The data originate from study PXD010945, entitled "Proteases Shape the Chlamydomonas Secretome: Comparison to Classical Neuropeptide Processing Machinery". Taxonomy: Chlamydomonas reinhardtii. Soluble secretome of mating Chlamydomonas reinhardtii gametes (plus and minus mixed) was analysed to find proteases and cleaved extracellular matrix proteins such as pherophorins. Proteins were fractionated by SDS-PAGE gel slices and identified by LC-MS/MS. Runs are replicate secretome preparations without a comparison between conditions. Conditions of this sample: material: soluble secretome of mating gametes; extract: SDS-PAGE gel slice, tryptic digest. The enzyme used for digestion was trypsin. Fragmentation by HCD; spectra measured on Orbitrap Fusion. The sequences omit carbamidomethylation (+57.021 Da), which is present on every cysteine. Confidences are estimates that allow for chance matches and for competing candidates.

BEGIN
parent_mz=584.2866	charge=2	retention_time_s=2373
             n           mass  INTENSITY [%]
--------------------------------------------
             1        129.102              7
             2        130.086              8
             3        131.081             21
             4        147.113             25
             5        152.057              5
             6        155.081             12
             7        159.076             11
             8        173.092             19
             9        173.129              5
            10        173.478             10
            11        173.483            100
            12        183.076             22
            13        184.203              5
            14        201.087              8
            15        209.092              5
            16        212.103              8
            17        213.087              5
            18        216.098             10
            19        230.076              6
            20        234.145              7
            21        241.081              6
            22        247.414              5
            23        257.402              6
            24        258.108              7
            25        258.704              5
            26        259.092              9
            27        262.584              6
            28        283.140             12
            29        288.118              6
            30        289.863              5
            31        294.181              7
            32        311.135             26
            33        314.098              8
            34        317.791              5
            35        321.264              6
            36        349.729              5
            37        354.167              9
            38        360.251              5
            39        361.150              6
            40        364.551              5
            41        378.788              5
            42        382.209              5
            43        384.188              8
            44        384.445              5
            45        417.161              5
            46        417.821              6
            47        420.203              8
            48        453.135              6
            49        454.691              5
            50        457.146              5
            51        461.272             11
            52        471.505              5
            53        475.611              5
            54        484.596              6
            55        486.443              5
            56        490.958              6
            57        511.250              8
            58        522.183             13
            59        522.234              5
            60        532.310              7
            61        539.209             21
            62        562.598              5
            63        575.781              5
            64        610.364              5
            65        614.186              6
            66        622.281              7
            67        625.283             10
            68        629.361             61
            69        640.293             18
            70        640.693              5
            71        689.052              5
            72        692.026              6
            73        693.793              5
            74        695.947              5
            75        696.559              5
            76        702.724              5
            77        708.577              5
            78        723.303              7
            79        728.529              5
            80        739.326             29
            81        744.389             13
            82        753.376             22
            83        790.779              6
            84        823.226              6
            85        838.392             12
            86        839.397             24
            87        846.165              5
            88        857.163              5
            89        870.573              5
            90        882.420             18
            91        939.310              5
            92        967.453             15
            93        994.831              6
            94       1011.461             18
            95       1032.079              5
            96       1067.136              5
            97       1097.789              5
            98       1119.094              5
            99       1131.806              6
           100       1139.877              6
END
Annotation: y1 +K 147.11; y4 +SQV 461.27; y5 +A 532.31; y6 +P 629.36; y7 +D 744.39; b2 +[-17.0265]-QP 209.09; b5 +TND 539.21; y1-H2O 129.10; y1-NH3 130.09; b5-NH3 522.18
Interpretation: [-17.0265]-QPTNDPASQVK [very high]
Modified residues: cyclisation to pyroglutamate on the N-terminus | Molecular formula: C49H78N14O19 | Calculated monoisotopic mass: 1166.5568 Da | Backbone bonds with an ion: 6 of 10 | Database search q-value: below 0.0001 | From protein: 4-hydroxy-3-methylbut-2-enyl diphosphate reductase (CHLRE_08g372950v5, A8JEV9) | Protein positions: 60-70 | Protein's organism: Chlamydomonas reinhardtii | Observed mass: 1166.559 Da | Residues the ladder does not order: Q1-P2, T3-N4, S8-V10
Probable co-eluting peptide: SAEELENYSK/2 at m/z 585.27, with b2 159.08; y2 234.15; b3 288.12; b4 417.16; y4 511.25; y5 640.29; y6 753.38; y7 882.42; y8 1011.46